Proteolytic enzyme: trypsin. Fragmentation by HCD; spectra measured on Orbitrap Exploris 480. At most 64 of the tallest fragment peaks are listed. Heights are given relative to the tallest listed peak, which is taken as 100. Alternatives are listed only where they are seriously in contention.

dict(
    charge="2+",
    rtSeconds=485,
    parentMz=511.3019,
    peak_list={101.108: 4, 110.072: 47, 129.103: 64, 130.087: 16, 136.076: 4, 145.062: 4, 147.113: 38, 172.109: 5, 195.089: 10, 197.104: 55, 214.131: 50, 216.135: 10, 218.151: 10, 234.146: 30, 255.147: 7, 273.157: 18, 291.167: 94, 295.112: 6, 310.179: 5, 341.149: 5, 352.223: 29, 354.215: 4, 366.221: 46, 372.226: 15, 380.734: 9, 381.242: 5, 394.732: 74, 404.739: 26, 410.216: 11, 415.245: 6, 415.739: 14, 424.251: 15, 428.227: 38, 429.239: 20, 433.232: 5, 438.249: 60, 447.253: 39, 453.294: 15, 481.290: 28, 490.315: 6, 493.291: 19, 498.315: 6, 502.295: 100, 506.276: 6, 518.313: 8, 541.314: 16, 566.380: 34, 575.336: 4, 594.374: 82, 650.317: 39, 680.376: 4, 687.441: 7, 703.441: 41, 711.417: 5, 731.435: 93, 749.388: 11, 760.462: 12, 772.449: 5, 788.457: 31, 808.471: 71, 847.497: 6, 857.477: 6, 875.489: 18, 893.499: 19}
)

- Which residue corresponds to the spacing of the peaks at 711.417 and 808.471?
  The gap equals 97.054 and corresponds to proline (P), which has a residue mass of 97.053.

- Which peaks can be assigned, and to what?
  {"101.11": "imm(K)", "110.07": "imm(H)", "129.10": "y_1-H2O", "130.09": "y_1-NH3", "145.06": "internal GS", "147.11": "y_1", "195.09": "internal HG", "197.10": "b_2-NH3", "214.13": "b_2", "216.14": "y_2-H2O", "234.15": "y_2", "273.16": "y_3-H2O", "291.17": "y_3", "366.22": "b_7(2+)", "394.73": "b_8(2+)", "404.74": "y_8(2+)", "410.22": "y_4-H2O", "428.23": "y_4", "429.24": "b_9-H2O(2+)", "438.25": "b_9(2+)", "453.29": "a_5", "481.29": "b_5", "502.30": "p-H2O(2+)", "518.31": "internal PGILH", "541.31": "y_5", "566.38": "a_6", "575.34": "internal PGILHG", "594.37": "b_6", "703.44": "a_7", "711.42": "y_7", "731.44": "b_7", "760.46": "a_8", "788.46": "b_8", "808.47": "y_8", "847.50": "a_9", "857.48": "b_9-H2O", "875.49": "b_9"}

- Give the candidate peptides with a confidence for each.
  GRPGILHGSK [99%]

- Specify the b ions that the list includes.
  b2, b5, b6, b7, b8 and b9.